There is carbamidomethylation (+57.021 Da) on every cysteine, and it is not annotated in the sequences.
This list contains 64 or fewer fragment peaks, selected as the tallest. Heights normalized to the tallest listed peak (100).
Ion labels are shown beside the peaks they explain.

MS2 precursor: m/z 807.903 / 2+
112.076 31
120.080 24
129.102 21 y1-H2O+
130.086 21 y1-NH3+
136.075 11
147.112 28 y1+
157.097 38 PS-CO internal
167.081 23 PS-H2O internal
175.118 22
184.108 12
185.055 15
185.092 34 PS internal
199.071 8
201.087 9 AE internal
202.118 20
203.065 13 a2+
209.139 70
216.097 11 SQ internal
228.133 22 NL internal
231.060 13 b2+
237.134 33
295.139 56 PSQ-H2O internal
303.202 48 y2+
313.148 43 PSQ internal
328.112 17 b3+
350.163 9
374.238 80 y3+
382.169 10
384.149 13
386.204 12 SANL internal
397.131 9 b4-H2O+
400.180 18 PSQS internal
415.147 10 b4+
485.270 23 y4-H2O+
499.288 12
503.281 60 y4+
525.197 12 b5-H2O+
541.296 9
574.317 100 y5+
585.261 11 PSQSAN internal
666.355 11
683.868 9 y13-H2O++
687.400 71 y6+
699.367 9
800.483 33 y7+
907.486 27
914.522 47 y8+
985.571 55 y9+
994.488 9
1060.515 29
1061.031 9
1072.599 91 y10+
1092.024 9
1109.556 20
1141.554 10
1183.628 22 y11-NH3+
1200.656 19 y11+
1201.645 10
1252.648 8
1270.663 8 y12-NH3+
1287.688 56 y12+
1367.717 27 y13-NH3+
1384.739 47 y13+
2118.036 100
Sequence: DDPSQSANLLAEAK(fo)K - highly likely
Chemical formula: C67H111N19O27
Explained intensity: 69%
Backbone bonds with an ion: 13 of 14
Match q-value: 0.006

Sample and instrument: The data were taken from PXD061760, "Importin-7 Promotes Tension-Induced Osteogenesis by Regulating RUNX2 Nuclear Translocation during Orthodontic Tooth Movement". The sample was obtained from Rattus norvegicus. The study asks how the nuclear transport receptor importin-7 (IPO7) promotes tension-induced osteogenesis during orthodontic tooth movement. Rat bone marrow mesenchymal stem cells (BMSCs) under cyclic tensile strain were lysed, IPO7 was immunoprecipitated with an IgG control, and the co-precipitated proteins were identified by LC-MS/MS. Digestion: trypsin. Acquired on Q Exactive. Processing: isotope clusters collapsed and converted to charge 1; other peaks left as measured.